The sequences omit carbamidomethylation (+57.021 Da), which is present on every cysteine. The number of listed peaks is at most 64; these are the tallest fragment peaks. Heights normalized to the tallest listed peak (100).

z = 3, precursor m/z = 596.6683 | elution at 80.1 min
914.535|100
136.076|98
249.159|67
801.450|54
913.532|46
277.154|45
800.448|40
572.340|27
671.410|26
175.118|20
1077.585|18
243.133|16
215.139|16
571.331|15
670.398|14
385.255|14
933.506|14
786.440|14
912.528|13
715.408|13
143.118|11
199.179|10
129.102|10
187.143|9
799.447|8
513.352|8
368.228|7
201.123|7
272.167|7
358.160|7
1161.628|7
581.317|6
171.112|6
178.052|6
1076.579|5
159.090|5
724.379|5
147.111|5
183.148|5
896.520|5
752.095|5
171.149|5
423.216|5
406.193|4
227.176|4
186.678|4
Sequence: VATILEDLFASDIKPR
Match probability: 98%
Next best: none found
Mods: none | Calculated mass: 1786.9829 Da | Bond coverage: 8 of 15 | Observed mass: 1786.983 Da | Residues the ladder does not order: V1-A2, T3-E6, D7-L8, S11-D12, I13-K14
Annotated peaks:
y1	175.118
y2	272.167
y4	513.352
y6	715.408
y7	786.440
y8	933.506
y10	1161.628
y10++	581.317
b2	171.112
y14-H2O++	800.448
b7-H2O	724.379
a2	143.118

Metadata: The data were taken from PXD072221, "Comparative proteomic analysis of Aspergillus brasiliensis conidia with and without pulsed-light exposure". Sample organism: Aspergillus brasiliensis CBS 101740. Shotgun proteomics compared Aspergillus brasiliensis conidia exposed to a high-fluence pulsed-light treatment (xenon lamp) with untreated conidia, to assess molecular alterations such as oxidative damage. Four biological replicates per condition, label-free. Experimental condition: strain: CBS 101740; material: conidia; treatment: pulsed light; dose: 1.24 J/cm2. For digestion, trypsin was used. Acquisition was done on Q Exactive HF.